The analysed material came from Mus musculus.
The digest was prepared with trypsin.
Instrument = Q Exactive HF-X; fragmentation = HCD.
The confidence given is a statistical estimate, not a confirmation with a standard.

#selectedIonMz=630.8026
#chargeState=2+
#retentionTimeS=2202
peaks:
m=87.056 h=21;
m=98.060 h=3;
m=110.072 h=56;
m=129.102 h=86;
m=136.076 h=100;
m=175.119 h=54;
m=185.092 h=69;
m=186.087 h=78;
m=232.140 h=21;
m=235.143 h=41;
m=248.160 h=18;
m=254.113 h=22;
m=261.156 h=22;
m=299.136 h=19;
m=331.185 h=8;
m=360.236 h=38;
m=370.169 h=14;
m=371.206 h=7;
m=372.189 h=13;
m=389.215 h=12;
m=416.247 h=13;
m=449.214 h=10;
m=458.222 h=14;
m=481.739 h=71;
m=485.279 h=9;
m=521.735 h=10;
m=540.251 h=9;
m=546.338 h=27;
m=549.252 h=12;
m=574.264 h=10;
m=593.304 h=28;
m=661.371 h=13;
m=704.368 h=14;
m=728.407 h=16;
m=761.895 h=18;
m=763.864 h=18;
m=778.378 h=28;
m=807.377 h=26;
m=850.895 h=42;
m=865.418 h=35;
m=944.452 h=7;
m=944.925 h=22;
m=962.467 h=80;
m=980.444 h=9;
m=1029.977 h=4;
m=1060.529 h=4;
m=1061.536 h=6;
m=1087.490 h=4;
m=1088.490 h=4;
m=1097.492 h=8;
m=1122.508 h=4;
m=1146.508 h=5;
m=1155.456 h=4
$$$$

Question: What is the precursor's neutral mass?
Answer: 1259.591 Da, the result of (m/z minus 1.00728) times 2.

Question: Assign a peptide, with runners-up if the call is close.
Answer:
- (ac)-AANPSGQGFQNK	secure

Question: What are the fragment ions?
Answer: y2 at 261.156; y3 at 389.215; y5 at 593.304; y7 at 778.378; y8 at 865.418; y9 at 962.467; y9^2+ at 481.739; b2 at 185.092; b3 at 299.136; y1-H2O at 129.102; y3-H2O at 371.206; y3-NH3 at 372.189; y9-H2O at 944.452; int ANPS at 370.169; int PSGQGF at 574.264; N immonium at 87.056

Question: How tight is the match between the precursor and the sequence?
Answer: The calculated value is m/z 630.8020, and the resulting error is +0.9 ppm.

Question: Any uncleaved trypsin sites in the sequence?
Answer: The peptide contains none.

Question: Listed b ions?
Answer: b2 and b3.